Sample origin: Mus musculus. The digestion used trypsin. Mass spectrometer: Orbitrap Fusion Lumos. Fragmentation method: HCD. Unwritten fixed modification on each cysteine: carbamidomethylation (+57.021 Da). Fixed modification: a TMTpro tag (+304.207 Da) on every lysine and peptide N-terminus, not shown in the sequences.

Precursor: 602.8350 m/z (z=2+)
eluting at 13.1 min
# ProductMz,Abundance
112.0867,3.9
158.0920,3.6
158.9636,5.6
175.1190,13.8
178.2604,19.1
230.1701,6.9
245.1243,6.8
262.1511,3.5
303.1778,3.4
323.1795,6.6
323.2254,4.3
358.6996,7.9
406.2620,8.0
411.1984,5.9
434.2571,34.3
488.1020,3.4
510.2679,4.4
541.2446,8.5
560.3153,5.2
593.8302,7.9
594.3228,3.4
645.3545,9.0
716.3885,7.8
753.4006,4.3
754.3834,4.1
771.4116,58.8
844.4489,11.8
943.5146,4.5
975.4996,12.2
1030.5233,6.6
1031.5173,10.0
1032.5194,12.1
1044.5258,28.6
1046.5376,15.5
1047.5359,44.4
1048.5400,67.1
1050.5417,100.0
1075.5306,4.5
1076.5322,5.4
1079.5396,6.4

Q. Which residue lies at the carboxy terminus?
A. R, that is, arginine.

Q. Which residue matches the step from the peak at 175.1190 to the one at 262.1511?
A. That is a gap of 87.0321, so it matches serine (S) (residue mass 87.0320).

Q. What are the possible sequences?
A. EPNAQVSR [99%]

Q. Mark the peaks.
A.
m/z 771.4116: y7
m/z 434.2571: b1
m/z 175.1190: y1
m/z 844.4489: b5
m/z 645.3545: b3
m/z 406.2620: a1
m/z 593.8302: prec-H2O^2
m/z 716.3885: b4
m/z 245.1243: y2-NH3
m/z 411.1984: int. PNAQ
m/z 560.3153: y5
m/z 943.5146: b6
m/z 510.2679: int. PNAQV
m/z 753.4006: y7-H2O
m/z 754.3834: y7-NH3
m/z 112.0867: immonium R-NH3
m/z 158.0920: y1-NH3
m/z 262.1511: y2
m/z 594.3228: prec-NH3^2

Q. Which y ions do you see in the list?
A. y1, y2, y5 and y7.

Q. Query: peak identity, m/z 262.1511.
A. The peak at m/z 262.1511 belongs to y2, i.e. the last 2 residues (SR), charge 1+.

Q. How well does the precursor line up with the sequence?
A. The theoretical m/z is 602.8339, which gives an error of +1.8 ppm.

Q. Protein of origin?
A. OCIA domain-containing protein 1 (Ociad1, Q9CRD0), residues 9 to 16.